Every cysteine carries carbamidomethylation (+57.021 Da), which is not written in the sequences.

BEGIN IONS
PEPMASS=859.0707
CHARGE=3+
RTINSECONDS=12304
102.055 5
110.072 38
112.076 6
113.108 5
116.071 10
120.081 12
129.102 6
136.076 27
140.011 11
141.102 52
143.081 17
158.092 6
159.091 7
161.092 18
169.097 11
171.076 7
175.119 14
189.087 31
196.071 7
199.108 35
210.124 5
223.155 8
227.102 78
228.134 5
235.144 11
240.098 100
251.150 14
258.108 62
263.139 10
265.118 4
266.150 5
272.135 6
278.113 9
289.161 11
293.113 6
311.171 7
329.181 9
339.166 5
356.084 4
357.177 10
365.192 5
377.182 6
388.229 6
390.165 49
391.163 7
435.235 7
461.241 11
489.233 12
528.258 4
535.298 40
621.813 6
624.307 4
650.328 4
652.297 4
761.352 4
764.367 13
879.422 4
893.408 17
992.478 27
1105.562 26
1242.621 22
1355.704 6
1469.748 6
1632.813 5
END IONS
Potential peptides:
- TSS(+79.97)VPEYVYNLHLVENDFVGGR, probability 80%
- TSSVPEY(+79.97)VYNLHLVENDFVGGR, probability 10%
- TS(+79.97)SVPEYVYNLHLVENDFVGGR, probability 5%
Organism: Homo sapiens | Observed mass: 2574.190 Da
Peak assignments for the first candidate:
Imm-E: 102.055
Imm-H: 110.072
Imm-F: 120.081
Imm-Y: 136.076
y1-NH3: 158.092
a2: 161.092
b2-H2O: 171.076
y1: 175.119
b2: 189.087
int PE-CO: 199.108
int LH-CO: 223.155
int PE: 227.102
int NL: 228.134
int YV-CO: 235.144
int LH: 251.150
b3-H3PO4: 258.108
int YV: 263.139
int EY-CO: 265.118
y3-NH3: 272.135
int YN: 278.113
y3: 289.161
int EY: 293.113
b3: 356.084
b4-H3PO4: 357.177
int NLH: 365.192
int VYN: 377.182
y4: 388.229
int PEY: 390.165
int VPEY: 489.233
int YNLH: 528.258
y5: 535.298
y11++: 621.813
y6: 650.328
int PEYVY: 652.297
y7: 764.367
y8: 893.408
y9: 992.478
y10: 1105.562
y11: 1242.621
y12: 1355.704
y13: 1469.748
y14: 1632.813

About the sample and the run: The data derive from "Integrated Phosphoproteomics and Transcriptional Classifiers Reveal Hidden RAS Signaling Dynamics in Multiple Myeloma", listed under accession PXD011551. The biological source of the sample is Homo sapiens. Recorded for this sample: health: multiple myeloma; strain: MM.1S; extract: phosphopeptide enrichment (Fe3+-IMAC). For digestion, trypsin was used. Instrument = Q Exactive Plus; fragmentation = HCD.